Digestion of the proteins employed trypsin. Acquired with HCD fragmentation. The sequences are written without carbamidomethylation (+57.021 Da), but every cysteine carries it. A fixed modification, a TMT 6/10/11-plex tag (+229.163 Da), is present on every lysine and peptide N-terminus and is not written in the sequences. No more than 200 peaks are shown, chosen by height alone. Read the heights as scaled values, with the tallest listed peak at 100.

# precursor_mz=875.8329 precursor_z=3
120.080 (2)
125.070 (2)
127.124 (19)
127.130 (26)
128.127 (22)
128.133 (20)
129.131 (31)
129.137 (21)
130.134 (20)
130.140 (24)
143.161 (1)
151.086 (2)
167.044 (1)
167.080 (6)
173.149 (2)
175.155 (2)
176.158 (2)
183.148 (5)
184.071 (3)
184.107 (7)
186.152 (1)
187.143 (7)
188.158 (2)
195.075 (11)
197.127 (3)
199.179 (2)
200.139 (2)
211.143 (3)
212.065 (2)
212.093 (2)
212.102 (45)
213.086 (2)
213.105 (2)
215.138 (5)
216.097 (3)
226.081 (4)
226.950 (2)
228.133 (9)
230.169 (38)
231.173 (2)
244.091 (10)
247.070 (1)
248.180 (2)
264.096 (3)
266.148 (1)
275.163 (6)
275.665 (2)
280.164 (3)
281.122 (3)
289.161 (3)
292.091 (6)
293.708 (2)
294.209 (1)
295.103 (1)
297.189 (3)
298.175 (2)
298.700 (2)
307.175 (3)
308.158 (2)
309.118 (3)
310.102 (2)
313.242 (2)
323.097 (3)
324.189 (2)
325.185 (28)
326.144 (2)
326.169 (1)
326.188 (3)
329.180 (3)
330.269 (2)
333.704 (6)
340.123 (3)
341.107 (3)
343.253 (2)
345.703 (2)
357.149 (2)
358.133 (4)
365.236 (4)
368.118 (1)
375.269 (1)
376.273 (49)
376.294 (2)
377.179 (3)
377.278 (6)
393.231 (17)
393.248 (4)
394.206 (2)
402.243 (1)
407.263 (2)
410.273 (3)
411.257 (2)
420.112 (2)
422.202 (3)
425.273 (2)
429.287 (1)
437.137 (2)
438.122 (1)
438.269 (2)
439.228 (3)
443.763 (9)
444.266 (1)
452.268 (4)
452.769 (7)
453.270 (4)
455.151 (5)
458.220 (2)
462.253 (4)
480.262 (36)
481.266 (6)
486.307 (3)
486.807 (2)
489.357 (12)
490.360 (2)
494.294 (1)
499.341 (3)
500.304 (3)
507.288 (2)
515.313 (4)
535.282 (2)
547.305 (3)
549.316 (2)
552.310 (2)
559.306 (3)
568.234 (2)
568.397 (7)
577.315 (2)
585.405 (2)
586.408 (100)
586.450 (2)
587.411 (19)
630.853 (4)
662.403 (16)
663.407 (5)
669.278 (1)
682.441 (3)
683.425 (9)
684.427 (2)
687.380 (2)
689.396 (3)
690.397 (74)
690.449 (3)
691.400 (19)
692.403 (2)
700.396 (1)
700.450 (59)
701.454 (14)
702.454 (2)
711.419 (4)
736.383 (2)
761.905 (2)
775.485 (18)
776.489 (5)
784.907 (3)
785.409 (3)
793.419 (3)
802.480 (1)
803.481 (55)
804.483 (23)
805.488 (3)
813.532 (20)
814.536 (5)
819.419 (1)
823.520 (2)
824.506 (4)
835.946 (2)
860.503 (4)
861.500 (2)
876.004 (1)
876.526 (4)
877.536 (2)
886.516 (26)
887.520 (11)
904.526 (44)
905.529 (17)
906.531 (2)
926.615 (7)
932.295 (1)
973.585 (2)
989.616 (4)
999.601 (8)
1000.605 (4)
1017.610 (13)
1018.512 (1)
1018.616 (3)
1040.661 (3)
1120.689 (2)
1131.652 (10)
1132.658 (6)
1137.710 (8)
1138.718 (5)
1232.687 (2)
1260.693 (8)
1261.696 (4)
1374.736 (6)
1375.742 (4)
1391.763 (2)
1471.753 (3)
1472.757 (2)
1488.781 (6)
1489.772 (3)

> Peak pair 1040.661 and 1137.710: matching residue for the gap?
The residue matching the gap of 97.049 is proline (P), residue mass 97.053.

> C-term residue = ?
Lysine (K)

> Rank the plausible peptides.
YSPLITINENNPNLINPIK
Confidence in the match: very high, 99%
Lower-ranked matches: none found

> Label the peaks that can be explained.
376.273: y1, 489.357: y2, 586.408: y3, 293.708: y3++, 700.450: y4, 813.532: y5, 926.615: y6, 1040.661: y7, 1137.710: y8, 393.231: b1, 480.262: b2, 577.315: b3, 690.397: b4, 803.481: b5, 904.526: b6, 1017.610: b7, 1131.652: b8, 1260.693: b9, 1374.736: b10, 1488.781: b11, 568.397: y3-H2O, 682.441: y4-H2O, 683.425: y4-NH3, 1120.689: y8-NH3, 462.253: b2-H2O, 559.306: b3-H2O, 886.516: b6-H2O, 999.601: b7-H2O, 1471.753: b11-NH3, 365.236: a1, 452.268: a2, 549.316: a3, 662.403: a4, 775.485: a5, 989.616: a7, 183.148: int. PL-CO, 184.107: int. NP-CO, 187.143: int. IT-CO, 197.127: int. IT-H2O, 200.139: int. IN-CO, 211.143: int. PL, 212.102: int. NP, 215.138: int. IT, 216.097: int. NE-CO, 226.081: int. NE-H2O, 228.133: int. IN, 244.091: int. NE, 280.164: int. SPL-H2O, 298.175: int. SPL, 325.185: int. PNL, 326.144: int. NNP, 329.180: int. TIN, 340.123: int. NEN-H2O, 358.133: int. NEN, 411.257: int. SPLI, 425.273: int. PLIT, 438.269: int. PNLI, 439.228: int. NPNL, 458.220: int. TINE, 552.310: int. PNLIN, 230.169: whole tag, 127.124: reporter ion, 127.130: reporter ion, 128.127: reporter ion, 128.133: reporter ion, 129.131: reporter ion, 129.137: reporter ion, 130.134: reporter ion, 130.140: reporter ion, 213.105: int. NP isotope, 231.173: whole tag isotope, 294.209: y3++ isotope, 326.188: int. PNL isotope, 377.278: y1 isotope, 481.266: b2 isotope, 490.360: y2 isotope, 587.411: y3 isotope, 663.407: a4 isotope, 684.427: y4-NH3 isotope, 691.400: b4 isotope, 692.403: b4 2nd isotope, 701.454: y4 isotope, 702.454: y4 2nd isotope, 776.489: a5 isotope, 804.483: b5 isotope, 805.488: b5 2nd isotope, 814.536: y5 isotope, 887.520: b6-H2O isotope, 905.529: b6 isotope, 906.531: b6 2nd isotope, 1000.605: b7-H2O isotope, 1018.616: b7 isotope, 1132.658: b8 isotope, 1138.718: y8 isotope, 1261.696: b9 isotope, 1375.742: b10 isotope, 1472.757: b11-NH3 isotope, 1489.772: b11 isotope

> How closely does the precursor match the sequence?
The deviation from the calculated m/z of 875.8387 is -6.6 ppm.